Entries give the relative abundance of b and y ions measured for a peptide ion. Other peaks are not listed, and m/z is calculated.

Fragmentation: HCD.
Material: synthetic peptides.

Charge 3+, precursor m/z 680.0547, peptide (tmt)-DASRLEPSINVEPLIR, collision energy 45
"175.1190","539" y(1); "288.2030","50" y(2); "330.1873","170" b(4)^2+; "345.1971","999" b(1); "401.2871","30" y(3);
"416.2343","90" b(2); "451.2507","120" b(6)^2+; "498.3398","460" y(4); "499.7770","30" b(7)^2+; "503.2663","100" b(3);
"543.2931","160" b(8)^2+; "599.8351","130" b(9)^2+; "627.3824","60" y(5); "656.8566","549" b(10)^2+; "659.3674","10" b(4);
"706.3907","90" b(11)^2+; "726.4509","70" y(6); "770.9120","130" b(12)^2+; "772.4515","20" b(5); "819.4385","20" b(13)^2+;
"840.4938","140" y(7); "847.4834","50" y(15)^2+; "901.4941","30" b(6); "953.5778","50" y(8); "1040.6099","200" y(9);
"1085.5789","30" b(8); "1137.6626","190" y(10); "1198.6630","20" b(9); "1266.7052","30" y(11); "1312.7058","50" b(10);
"1379.7893","30" y(12)

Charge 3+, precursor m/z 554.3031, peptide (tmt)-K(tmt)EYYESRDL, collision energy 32
"132.1019","70" y(1); "247.1288","60" y(2); "294.2177","120" b(1)^2+; "358.7390","300" b(2)^2+; "440.2707","240" b(3)^2+;
"490.2620","420" y(4); "521.8023","280" b(4)^2+; "586.3236","999" b(5)^2+; "629.8396","190" b(6)^2+; "782.3679","120" y(6);
"945.4312","120" y(7); "1074.4739","70" y(8)

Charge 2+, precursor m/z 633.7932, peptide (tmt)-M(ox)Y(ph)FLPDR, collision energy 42
"175.1190","999" y(1); "290.1459","40" y(2); "377.2056","40" b(1); "387.1987","330" y(3); "500.2827","60" y(4);
"620.2353","40" b(2); "647.3511","50" y(5); "767.3037","30" b(3); "880.3878","10" b(4); "890.3808","60" y(6)

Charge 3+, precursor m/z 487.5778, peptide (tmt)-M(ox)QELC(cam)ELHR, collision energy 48
"156.5926","70" y(2)^2+; "175.1190","999" y(1); "213.1346","20" y(3)^2+; "312.1779","330" y(2); "357.6712","20" y(5)^2+;
"377.2056","679" b(1); "425.2619","400" y(3); "505.2642","400" b(2); "554.3045","250" y(4); "634.3068","220" b(3);
"714.3351","250" y(5); "747.3909","20" b(4); "827.4193","50" y(6)

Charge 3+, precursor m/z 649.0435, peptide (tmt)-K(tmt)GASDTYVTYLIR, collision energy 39
"175.1190","689" y(1); "288.2030","70" y(2); "294.2177","60" b(1)^2+; "322.7284","70" b(2)^2+; "358.2470","110" b(3)^2+;
"401.2871","60" y(3); "401.7630","80" b(4)^2+; "459.2765","999" b(5)^2+; "509.8003","440" b(6)^2+; "564.3504","70" y(4);
"587.4281","30" b(1); "591.3320","599" b(7)^2+; "640.8661","350" b(8)^2+; "665.3981","200" y(5); "691.3900","310" b(9)^2+;
"772.9217","50" b(10)^2+; "829.4637","30" b(11)^2+; "886.0057","50" b(12)^2+; "917.5457","50" b(5); "927.5298","90" y(7);
"1018.5933","30" b(6); "1028.5775","190" y(8); "1143.6045","30" y(9); "1181.6566","20" b(7); "1230.6365","20" y(10);
"1358.6951","40" y(12)

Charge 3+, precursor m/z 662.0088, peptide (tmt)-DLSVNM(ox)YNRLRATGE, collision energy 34
"148.0604","340" y(1); "205.0819","509" y(2); "306.1296","100" y(3); "345.1971","539" b(1); "377.1667","30" y(4);
"401.7301","60" y(7)^2+; "458.2812","290" b(2); "458.7516","80" y(8)^2+; "533.2678","140" y(5); "540.2833","190" y(9)^2+;
"545.3132","999" b(3); "644.3817","549" b(4); "646.3519","270" y(6); "669.8373","30" b(9)^2+; "726.3793","30" b(10)^2+;
"758.4246","390" b(5); "820.4147","70" y(14)^2+; "905.4600","30" b(6); "916.4959","20" y(8)

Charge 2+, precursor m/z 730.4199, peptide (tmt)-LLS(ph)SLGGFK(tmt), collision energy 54
"343.2543","999" b(1); "376.2757","320" y(1); "456.3383","230" b(2); "523.3442","70" y(2); "580.3656","90" y(3);
"637.3871","150" y(4); "750.4711","30" y(5); "837.5032","20" y(6)

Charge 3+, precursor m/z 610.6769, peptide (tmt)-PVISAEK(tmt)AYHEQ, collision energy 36
"147.0764","230" y(1); "276.1190","50" y(2); "413.1779","180" y(3); "426.2914","120" b(2); "502.7718","20" y(6)^2+;
"539.3754","110" b(3); "576.2413","20" y(4); "592.3762","390" b(7)^2+; "626.4075","60" b(4); "627.8947","769" b(8)^2+;
"646.3276","10" y(9)^2+; "647.2784","20" y(5); "697.4446","30" b(5); "702.8697","20" y(10)^2+; "709.4264","999" b(9)^2+;
"777.9559","160" b(10)^2+; "826.4872","30" b(6); "842.4772","30" b(11)^2+; "1291.6479","10" y(9)

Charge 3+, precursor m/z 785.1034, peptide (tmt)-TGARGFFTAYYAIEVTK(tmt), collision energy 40
"239.1653","20" y(2)^2+; "308.1924","40" b(4)^2+; "331.2179","50" b(1); "336.7032","30" b(5)^2+; "376.2757","809" y(1);
"388.2393","20" b(2); "410.2374","20" b(6)^2+; "459.2765","20" b(3); "477.3234","959" y(2); "483.7716","50" b(7)^2+;
"534.2954","310" b(8)^2+; "569.8140","639" b(9)^2+; "576.3918","669" y(3); "615.3776","60" b(4); "651.3456","999" b(10)^2+;
"705.4344","699" y(4); "732.8773","749" b(11)^2+; "768.3959","579" b(12)^2+; "818.5185","330" y(5); "824.9379","60" b(13)^2+;
"966.5359","50" b(7); "1052.6189","120" y(7); "1067.5835","100" b(8); "1138.6206","260" b(9); "1215.6823","40" y(8);
"1301.6840","230" b(10); "1464.7473","80" b(11); "1535.7844","80" b(12); "1777.9111","20" b(14)

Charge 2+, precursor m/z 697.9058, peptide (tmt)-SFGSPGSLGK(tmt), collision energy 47
"317.2022","999" b(1); "376.2757","310" y(1); "433.2972","589" y(2); "464.2707","360" b(2); "521.2921","519" b(3);
"546.3813","170" y(3); "608.3242","370" b(4); "633.4133","110" y(4); "690.4348","100" y(5); "762.3984","90" b(6);
"787.4875","310" y(6); "849.4304","100" b(7); "874.5195","30" y(7); "931.5410","30" y(8); "962.5145","20" b(8);
"1078.6094","20" y(9)

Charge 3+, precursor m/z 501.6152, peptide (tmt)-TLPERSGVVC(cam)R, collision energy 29
"175.1190","350" y(1); "267.1469","30" y(4)^2+; "331.2179","100" b(1); "335.1496","130" y(2); "413.7528","669" b(5)^2+;
"417.2242","999" y(7)^2+; "434.2180","310" y(3); "444.3019","529" b(2); "457.2689","160" b(6)^2+; "485.7796","90" b(7)^2+;
"535.3138","310" b(8)^2+; "584.8480","609" b(9)^2+; "586.8138","140" y(10)^2+; "590.3079","270" y(5); "664.8633","440" b(10)^2+;
"670.3973","320" b(4); "677.3399","430" y(6)

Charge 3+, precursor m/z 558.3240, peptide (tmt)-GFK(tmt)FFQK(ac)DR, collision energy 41
"175.1190","999" y(1); "287.1917","120" b(1); "290.1459","60" y(2); "396.2626","230" b(3)^2+; "434.2601","140" b(2);
"460.2514","90" y(3); "469.7968","320" b(4)^2+; "543.3311","420" b(5)^2+; "588.3100","100" y(4); "607.3604","400" b(6)^2+;
"620.3560","80" y(7)^2+; "692.4131","80" b(7)^2+; "693.8902","60" y(8)^2+; "735.3784","170" y(5); "749.9266","360" b(8)^2+;
"882.4468","170" y(6); "1213.7134","60" b(6)